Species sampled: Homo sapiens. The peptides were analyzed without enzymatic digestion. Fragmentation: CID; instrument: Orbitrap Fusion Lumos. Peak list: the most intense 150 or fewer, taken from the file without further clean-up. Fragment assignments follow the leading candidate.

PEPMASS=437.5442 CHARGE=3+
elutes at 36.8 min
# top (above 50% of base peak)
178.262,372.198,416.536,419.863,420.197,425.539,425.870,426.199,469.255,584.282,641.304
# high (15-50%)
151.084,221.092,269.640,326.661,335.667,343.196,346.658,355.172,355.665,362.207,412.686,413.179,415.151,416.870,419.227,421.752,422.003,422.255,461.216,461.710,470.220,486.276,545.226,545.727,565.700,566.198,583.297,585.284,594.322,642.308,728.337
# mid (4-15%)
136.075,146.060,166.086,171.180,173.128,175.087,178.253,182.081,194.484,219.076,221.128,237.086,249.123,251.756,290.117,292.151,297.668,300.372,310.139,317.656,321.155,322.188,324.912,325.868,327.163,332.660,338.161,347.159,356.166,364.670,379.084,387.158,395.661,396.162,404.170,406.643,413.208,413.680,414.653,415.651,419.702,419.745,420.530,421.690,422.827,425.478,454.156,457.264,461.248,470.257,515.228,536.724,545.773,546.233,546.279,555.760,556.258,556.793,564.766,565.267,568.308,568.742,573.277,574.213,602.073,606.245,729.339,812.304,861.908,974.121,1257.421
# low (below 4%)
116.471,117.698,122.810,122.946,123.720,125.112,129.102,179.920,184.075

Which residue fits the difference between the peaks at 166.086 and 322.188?
The gap comes to 156.102. The residue that fits is arginine (R), residue mass 156.101.

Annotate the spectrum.
166.086 = y1, 322.188 = y2, 584.282 = y4, 641.304 = y5, 321.155 = y5++, 728.337 = y6, 364.670 = y6++, 470.220 = y8++, 372.198 = b3, 469.255 = b4, 583.297 = b5, 292.151 = b5++, 335.667 = b6++, 421.690 = b8++, 573.277 = b10++, 461.216 = y8-H2O++, 461.710 = y8-NH3++, 355.172 = b3-NH3, 326.661 = b6-H2O++, 355.665 = b7-NH3++, 412.686 = b8-H2O++, 413.179 = b8-NH3++, 564.766 = b10-NH3++, 327.163 = b6-H2O++ M+1, 356.166 = b7-NH3++ M+1, 413.680 = b8-NH3++ M+1, 470.257 = b4 M+1, 565.267 = b10-NH3++ M+1, 585.284 = y4 M+1, 642.308 = y5 M+1, 729.339 = y6 M+1

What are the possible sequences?
1. RTNPNSGDFRF (prob. 0.99)

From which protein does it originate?
E3 ubiquitin-protein ligase RLIM (RLIM, Q9NVW2), residues 127 to 137.